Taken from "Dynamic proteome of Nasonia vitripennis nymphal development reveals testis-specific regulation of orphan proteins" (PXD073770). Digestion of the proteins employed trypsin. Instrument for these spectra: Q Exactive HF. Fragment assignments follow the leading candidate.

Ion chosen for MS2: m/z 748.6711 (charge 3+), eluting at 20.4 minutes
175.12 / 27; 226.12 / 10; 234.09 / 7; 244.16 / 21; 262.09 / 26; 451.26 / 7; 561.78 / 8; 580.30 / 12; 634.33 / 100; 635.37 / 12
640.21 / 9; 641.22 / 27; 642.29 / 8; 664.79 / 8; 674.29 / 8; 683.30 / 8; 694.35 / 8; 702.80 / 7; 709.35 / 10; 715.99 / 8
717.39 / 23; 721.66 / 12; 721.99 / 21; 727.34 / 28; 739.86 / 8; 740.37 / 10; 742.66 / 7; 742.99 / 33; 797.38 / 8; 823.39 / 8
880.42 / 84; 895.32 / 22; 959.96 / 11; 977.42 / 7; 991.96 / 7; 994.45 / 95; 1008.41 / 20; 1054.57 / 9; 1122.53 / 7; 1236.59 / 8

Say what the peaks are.
175.12: y1
451.26: y3
580.30: y4
709.35: y5
823.39: y6
880.42: y7
994.45: y8
561.78: y9++
1236.59: y10
739.86: y12++
797.38: y13++
991.96: y16++
262.09: b2
895.32: b7
1008.41: b8
977.42: y8-NH3
674.29: b11-NH3++
702.80: b12-NH3++
234.09: a2
727.34: prec-CH4SO+++
742.66: prec-H2O+++
742.99: prec-NH3+++

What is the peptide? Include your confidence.
TC(cam)M(ox)NKDEINKNGNEEYIR, secure, 99%

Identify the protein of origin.
Uncharacterized protein (100114362, A0A7M7H0Y5), residues 131 to 148.